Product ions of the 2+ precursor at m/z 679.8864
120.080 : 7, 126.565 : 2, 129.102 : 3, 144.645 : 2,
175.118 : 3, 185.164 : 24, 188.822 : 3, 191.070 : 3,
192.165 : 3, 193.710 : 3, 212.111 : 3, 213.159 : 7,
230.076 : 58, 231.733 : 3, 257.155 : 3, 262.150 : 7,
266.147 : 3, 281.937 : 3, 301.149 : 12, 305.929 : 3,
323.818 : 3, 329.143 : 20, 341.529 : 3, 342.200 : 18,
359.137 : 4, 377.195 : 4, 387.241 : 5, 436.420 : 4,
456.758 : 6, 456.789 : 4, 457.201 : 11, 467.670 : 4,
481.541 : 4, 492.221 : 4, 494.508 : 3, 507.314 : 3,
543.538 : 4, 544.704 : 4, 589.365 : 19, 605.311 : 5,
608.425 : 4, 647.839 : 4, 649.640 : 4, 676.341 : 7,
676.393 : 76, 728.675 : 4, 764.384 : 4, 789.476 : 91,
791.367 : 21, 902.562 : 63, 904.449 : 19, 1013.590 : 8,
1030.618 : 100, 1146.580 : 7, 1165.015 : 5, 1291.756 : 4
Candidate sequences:
1. DGGVQLLSTLLSR (prob. 99%)
Calculated monoisotopic mass: 1357.7565 Da; Backbone bonds with an ion: 8 of 12; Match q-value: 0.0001; Precursor neutral mass: 1357.758 Da; Order not shown by the fragments: D1-G3, T9-L11
Peak identities: 1030.618 (y_9) | 789.476 (y_7) | 676.393 (y_6) | 902.562 (y_8) | 230.076 (b_3) | 329.143 (b_4) | 589.365 (y_5) | 301.149 (a_4) | 457.201 (b_5) | 1013.590 (y_9-17) | 262.150 (y_2) | 175.118 (y_1)

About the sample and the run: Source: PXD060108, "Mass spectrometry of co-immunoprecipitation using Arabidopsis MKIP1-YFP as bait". Sample: Arabidopsis thaliana. Recorded for this sample: strain: Col-0; extract: anti-YFP co-immunoprecipitate. Digestion: trypsin. The data come from Q Exactive. These are deconvoluted peaks, so an ion of higher charge, the precursor included, can appear at its 1+ m/z.